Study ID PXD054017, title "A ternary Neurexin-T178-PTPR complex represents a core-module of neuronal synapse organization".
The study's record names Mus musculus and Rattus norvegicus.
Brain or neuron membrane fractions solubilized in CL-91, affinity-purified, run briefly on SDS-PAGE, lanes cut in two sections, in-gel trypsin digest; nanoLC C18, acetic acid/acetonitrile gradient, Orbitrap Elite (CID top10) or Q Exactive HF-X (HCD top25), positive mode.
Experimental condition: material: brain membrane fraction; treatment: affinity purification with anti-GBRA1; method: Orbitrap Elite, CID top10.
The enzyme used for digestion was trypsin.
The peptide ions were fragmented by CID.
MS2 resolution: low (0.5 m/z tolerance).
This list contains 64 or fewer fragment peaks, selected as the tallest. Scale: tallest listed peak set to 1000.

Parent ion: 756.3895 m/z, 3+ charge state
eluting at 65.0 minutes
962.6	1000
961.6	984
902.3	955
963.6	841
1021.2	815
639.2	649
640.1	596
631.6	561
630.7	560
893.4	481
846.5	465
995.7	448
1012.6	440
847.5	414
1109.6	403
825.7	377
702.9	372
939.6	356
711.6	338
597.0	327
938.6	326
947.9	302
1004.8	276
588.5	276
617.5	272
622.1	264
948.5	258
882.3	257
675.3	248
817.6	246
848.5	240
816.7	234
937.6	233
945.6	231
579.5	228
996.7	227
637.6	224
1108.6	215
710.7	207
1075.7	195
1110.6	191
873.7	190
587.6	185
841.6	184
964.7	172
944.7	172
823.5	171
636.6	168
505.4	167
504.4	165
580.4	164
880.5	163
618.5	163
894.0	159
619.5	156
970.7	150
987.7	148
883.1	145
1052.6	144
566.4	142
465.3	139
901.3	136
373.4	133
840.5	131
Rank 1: AKPHENFNSDS[Dehydrated]LVNDIMLLK
Estimated confidence: 0.15
Runners-up: AKPHENFNSD[Dehydrated]SLVNDIMLLK (confidence 0.10); AKPHENFNS[Dehydrated]DSLVNDIMLLK (confidence 0.05); AKPHE[Dehydrated]NFNSDSLVNDIMLLK (confidence 0.05)
Observed mass: 2266.147 Da
Labelled peaks for the first candidate: {"373.4": "y3", "504.4": "y4", "617.5": "y5", "622.1": "y11^2+", "711.6": "b13^2+", "846.5": "y7", "873.7": "b16-18^2+", "938.6": "b8", "945.6": "y8", "947.9": "b17^2+", "1004.8": "b18^2+"}